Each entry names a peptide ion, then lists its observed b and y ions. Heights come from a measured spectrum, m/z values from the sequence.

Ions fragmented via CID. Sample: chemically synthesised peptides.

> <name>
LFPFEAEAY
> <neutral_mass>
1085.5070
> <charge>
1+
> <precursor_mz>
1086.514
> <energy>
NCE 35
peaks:
> moz:973.430 | y:2 | assignment:y(8)+
> moz:905.440 | y:100 | assignment:b(8)+
> moz:834.403 | y:41 | assignment:b(7)+
> moz:826.362 | y:89 | assignment:y(7)+
> moz:705.361 | y:17 | assignment:b(6)+
> moz:634.324 | y:7 | assignment:b(5)+
> moz:582.241 | y:2 | assignment:y(5)+

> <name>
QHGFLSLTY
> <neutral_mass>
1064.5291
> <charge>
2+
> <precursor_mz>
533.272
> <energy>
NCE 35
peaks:
> moz:884.462 | y:76 | assignment:b(8)+
> moz:800.419 | y:1 | assignment:y(7)+
> moz:783.415 | y:69 | assignment:b(7)+
> moz:670.331 | y:13 | assignment:b(6)+
> moz:596.329 | y:3 | assignment:y(5)+
> moz:583.299 | y:21 | assignment:b(5)+
> moz:483.245 | y:17 | assignment:y(4)+
> moz:470.215 | y:4 | assignment:b(4)+
> moz:469.243 | y:2 | assignment:y(8)++
> moz:442.735 | y:100 | assignment:b(8)++
> moz:396.213 | y:12 | assignment:y(3)+
> moz:392.211 | y:7 | assignment:b(7)++
> moz:283.129 | y:69 | assignment:y(2)+
> moz:266.125 | y:1 | assignment:b(2)+
> moz:182.081 | y:48 | assignment:y(1)+

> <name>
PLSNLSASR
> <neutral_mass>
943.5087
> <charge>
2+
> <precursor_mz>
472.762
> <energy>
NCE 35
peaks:
> moz:847.463 | y:12 | assignment:y(8)+
> moz:734.379 | y:100 | assignment:y(7)+
> moz:647.347 | y:11 | assignment:y(6)+
> moz:612.335 | y:1 | assignment:b(6)+
> moz:533.304 | y:11 | assignment:y(5)+
> moz:525.303 | y:8 | assignment:b(5)+
> moz:424.235 | y:1 | assignment:y(8)++
> moz:420.220 | y:33 | assignment:y(4)+
> moz:412.219 | y:4 | assignment:b(4)+
> moz:333.188 | y:7 | assignment:y(3)+
> moz:298.176 | y:6 | assignment:b(3)+
> moz:262.151 | y:3 | assignment:y(2)+
> moz:211.144 | y:17 | assignment:b(2)+
> moz:175.119 | y:1 | assignment:y(1)+

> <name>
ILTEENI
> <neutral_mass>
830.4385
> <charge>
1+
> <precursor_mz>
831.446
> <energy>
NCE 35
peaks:
> moz:718.362 | y:16 | assignment:y(6)+
> moz:700.351 | y:100 | assignment:b(6)+
> moz:605.278 | y:59 | assignment:y(5)+
> moz:586.308 | y:62 | assignment:b(5)+
> moz:504.230 | y:8 | assignment:y(4)+
> moz:457.266 | y:23 | assignment:b(4)+
> moz:375.187 | y:10 | assignment:y(3)+
> moz:328.223 | y:5 | assignment:b(3)+
> moz:246.145 | y:2 | assignment:y(2)+

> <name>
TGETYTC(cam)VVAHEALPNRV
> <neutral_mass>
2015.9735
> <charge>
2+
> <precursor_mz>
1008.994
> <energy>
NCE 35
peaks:
> moz:1629.758 | y:7 | assignment:b(15)+
> moz:1628.821 | y:7 | assignment:y(14)+
> moz:1532.705 | y:96 | assignment:b(14)+
> moz:1465.758 | y:29 | assignment:y(13)+
> moz:1419.621 | y:36 | assignment:b(13)+
> moz:1364.710 | y:32 | assignment:y(12)+
> moz:1348.584 | y:43 | assignment:b(12)+
> moz:1219.541 | y:43 | assignment:b(11)+
> moz:1204.680 | y:25 | assignment:y(11)+
> moz:1105.611 | y:82 | assignment:y(10)+
> moz:1082.482 | y:7 | assignment:b(10)+
> moz:958.470 | y:11 | assignment:y(17)++
> moz:950.455 | y:46 | assignment:b(17)++
> moz:935.506 | y:93 | assignment:y(8)+
> moz:929.959 | y:11 | assignment:y(16)++
> moz:912.377 | y:11 | assignment:b(8)+
> moz:872.404 | y:7 | assignment:b(16)++
> moz:865.438 | y:43 | assignment:y(15)++
> moz:814.914 | y:32 | assignment:y(14)++
> moz:798.447 | y:61 | assignment:y(7)+
> moz:733.383 | y:14 | assignment:y(13)++
> moz:682.859 | y:7 | assignment:y(12)++
> moz:669.404 | y:61 | assignment:y(6)+
> moz:653.278 | y:4 | assignment:b(6)+
> moz:598.367 | y:36 | assignment:y(5)+
> moz:553.309 | y:11 | assignment:y(10)++
> moz:552.230 | y:7 | assignment:b(5)+
> moz:485.283 | y:100 | assignment:y(4)+